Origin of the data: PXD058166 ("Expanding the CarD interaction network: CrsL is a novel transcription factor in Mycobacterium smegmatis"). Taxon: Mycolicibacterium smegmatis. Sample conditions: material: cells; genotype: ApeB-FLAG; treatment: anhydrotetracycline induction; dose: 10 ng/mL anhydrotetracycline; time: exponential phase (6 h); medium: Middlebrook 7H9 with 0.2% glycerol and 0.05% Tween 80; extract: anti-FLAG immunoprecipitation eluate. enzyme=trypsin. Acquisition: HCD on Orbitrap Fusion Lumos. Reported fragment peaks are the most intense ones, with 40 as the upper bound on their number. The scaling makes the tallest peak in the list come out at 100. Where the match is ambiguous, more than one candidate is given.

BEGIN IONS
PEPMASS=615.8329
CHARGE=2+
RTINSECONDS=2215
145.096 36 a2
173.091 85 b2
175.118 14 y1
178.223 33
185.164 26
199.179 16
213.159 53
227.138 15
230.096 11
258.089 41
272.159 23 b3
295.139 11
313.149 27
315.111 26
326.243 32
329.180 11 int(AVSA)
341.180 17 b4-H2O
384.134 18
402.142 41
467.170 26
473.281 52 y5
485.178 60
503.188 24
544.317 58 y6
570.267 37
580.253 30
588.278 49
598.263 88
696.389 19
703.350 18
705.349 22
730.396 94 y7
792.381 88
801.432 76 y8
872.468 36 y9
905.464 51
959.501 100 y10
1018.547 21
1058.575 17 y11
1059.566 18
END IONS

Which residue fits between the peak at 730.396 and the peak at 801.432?
Here the gap is 71.036, a match for alanine (A) with its residue mass of 71.037.

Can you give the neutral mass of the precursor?
Multiplying (m/z − 1.00728) by 2 gives a neutral mass of 1229.651 Da.

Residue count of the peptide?
13 residues in total.

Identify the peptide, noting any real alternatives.
TAVSAAWAGAGIR (prob. 0.99)

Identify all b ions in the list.
b2 and b3.

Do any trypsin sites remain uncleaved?
It has none.

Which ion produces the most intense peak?
The peak at m/z 959.501 is assigned to y10, which represents the last 10 residues (SAAWAGAGIR), charge 1+.

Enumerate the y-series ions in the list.
y1, y5, y6, y7, y8, y9, y10 and y11.